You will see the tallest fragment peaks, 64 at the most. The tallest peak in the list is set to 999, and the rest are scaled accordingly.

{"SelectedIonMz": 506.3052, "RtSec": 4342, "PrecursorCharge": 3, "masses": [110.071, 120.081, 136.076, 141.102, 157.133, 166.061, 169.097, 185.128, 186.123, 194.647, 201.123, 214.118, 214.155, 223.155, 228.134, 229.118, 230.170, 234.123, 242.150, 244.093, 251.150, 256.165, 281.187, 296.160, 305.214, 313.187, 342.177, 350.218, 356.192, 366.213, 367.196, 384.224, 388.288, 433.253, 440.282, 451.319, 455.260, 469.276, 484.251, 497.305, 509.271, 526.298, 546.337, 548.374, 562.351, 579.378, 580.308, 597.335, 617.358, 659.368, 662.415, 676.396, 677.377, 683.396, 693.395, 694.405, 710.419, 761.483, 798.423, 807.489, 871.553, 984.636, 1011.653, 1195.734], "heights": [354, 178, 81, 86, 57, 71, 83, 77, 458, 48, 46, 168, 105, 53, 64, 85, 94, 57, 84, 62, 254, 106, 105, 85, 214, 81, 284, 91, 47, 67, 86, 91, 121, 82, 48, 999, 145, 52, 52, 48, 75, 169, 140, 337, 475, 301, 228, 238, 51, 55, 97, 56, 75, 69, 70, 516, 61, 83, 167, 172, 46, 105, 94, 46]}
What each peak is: y1+ at 451.32, y2+ at 579.38, y3+ at 694.41, y4+ at 807.49, b2+ at 214.12, b3+ at 342.18, b4+ at 455.26, b5+ at 526.30, b6+ at 597.34, b7+ at 710.42, y2-NH3+ at 562.35, y3-H2O+ at 676.40, y3-NH3+ at 677.38, b5-NH3+ at 509.27, b6-NH3+ at 580.31, b7-NH3+ at 693.40, a2+ at 186.12, int. IA-CO at 157.13, int. IA at 185.13, int. LD-CO at 201.12, int. QI-CO at 214.16, int. VQ at 228.13, int. LD at 229.12, int. QI at 242.15, int. DQ at 244.09, int. IAA at 256.17, int. QIA at 313.19, int. QIAA at 384.22, intact tag at 305.21
Match: NVQIAAILDQK[TMTpro] (secure, 99%)
Modifications: a TMTpro tag on K11 | Elemental formula: C61[13C]7H118N16[15N]2O20 | Mass error: -0.5 ppm | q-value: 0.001 | Organism: Rattus norvegicus | Precursor neutral mass: 1515.894 Da

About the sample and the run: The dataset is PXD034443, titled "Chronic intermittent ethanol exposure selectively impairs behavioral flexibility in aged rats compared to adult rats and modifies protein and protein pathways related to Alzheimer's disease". The sample analysed here came from Rattus norvegicus. Recorded for this sample: material: hippocampus; time: young adult (8 weeks old at start); tmt mix: ethanol gavage and water gavage rats; fraction: 24. The peptides come from proteins digested with trypsin. MS/MS acquired on Q Exactive HF.